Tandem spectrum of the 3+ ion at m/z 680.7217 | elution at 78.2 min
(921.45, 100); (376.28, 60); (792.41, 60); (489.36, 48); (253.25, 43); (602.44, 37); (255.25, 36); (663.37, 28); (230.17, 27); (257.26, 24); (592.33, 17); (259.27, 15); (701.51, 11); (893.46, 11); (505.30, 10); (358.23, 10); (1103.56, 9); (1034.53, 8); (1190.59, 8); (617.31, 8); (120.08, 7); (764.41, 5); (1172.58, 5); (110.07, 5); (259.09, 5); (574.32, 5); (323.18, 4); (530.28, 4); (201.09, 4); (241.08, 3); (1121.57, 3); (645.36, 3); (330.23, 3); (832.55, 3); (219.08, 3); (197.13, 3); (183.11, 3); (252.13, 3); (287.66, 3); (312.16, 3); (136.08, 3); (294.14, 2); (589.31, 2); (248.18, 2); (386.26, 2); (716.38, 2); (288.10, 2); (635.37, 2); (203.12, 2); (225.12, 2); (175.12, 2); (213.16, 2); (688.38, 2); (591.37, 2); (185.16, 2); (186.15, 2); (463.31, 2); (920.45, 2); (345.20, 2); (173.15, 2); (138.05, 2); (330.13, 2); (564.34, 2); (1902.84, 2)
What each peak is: 376.28: y1 +K[TMT6plex], 489.36: y2 +I, 602.44: y3 +L, 701.51: y4 +V, 832.55: y5 +M, 358.23: b1 +[TMT6plex]-Q, 505.30: b2 +F, 592.33: b3 +S, 663.37: b4 +A, 792.41: b5 +E, 921.45: b6 +E, 1034.53: b7 +I, 1121.57: b8 +S, 574.32: b3-H2O, 645.36: b4-H2O, 1103.56: b8-H2O, 1190.59: b9-H2O, 330.23: a1, 564.34: a3, 635.37: a4, 764.41: a5, 893.46: a6, 185.16: VL-CO internal, 201.09: AE internal, 213.16: VL internal, 219.08: SM internal, 241.08: EE-H2O internal, 259.09: EE internal, 330.13: AEE internal, 120.08: imm(F), 230.17: intact tag
Proposed peptide: [TMT6plex]-QFSAEEISSMVLIK[TMT6plex] (99%)
PTMs: a TMT 6/10/11-plex tag on the N-terminus and a TMT 6/10/11-plex tag on K14
Formula: C86[13C]8H156N18[15N]2O27S
Precursor mass error: +2.6 ppm
Share of listed intensity explained: 72%
Stretches of unproven order: none

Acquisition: Derived from Lathyrus oleraceus subsp. oleraceus. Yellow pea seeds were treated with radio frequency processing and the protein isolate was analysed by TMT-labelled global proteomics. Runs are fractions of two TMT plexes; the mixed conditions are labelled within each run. Experimental condition: material: seed protein isolate. Proteolysis: trypsin. Acquisition was done on Q Exactive.